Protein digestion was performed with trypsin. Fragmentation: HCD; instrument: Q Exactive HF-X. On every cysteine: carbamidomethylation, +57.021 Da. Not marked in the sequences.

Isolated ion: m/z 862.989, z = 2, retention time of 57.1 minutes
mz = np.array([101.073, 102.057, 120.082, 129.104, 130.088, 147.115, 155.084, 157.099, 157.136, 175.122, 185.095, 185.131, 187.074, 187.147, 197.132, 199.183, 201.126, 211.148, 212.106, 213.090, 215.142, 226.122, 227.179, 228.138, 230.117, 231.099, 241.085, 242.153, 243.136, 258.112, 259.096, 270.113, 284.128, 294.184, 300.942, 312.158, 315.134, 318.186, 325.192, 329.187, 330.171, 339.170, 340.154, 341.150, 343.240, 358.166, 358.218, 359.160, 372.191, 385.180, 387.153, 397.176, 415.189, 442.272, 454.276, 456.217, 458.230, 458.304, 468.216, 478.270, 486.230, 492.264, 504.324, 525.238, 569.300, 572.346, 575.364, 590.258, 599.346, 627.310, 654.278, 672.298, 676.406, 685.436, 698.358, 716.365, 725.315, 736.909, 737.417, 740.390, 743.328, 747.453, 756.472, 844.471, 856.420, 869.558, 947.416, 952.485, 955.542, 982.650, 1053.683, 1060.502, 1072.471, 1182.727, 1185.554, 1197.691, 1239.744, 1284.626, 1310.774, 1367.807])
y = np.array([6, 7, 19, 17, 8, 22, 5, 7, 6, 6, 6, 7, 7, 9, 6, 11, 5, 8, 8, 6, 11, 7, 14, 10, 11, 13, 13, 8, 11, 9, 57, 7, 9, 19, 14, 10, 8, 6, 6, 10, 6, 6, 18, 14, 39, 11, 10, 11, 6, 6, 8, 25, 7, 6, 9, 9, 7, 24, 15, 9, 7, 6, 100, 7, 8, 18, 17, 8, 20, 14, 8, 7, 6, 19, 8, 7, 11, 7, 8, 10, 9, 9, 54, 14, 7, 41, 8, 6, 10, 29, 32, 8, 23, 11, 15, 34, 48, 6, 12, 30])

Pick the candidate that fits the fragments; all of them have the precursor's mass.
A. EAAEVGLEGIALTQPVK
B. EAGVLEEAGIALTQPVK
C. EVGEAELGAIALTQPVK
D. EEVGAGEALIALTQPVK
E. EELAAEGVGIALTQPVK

EEVGAGEALIALTQPVK, listed as D. In terms of matched b and y ions, the counts are 7 for A, 8 for B, 10 for C, 16 for D and 8 for E.

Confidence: secure, 99%
Peaks accounted for: 147.115: y1; 343.240: y3; 572.346: y5; 685.436: y6; 756.472: y7; 869.558: y8; 982.650: y9; 1053.683: y10; 1182.727: y11; 1239.744: y12; 1310.774: y13; 1367.807: y14; 259.096: b2; 358.166: b3; 415.189: b4; 486.230: b5; 672.298: b7; 743.328: b8; 856.420: b9; 129.104: y1-H2O; 130.088: y1-NH3; 454.276: y4-NH3; 241.085: b2-H2O; 340.154: b3-H2O; 397.176: b4-H2O; 468.216: b5-H2O; 525.238: b6-H2O; 654.278: b7-H2O; 725.315: b8-H2O; 102.057: a1; 231.099: a2; 330.171: a3; 458.230: a5; 228.138: VGA internal; 258.112: AGE internal; 315.134: GAGE internal; 325.192: QPV internal; 101.073: Q immonium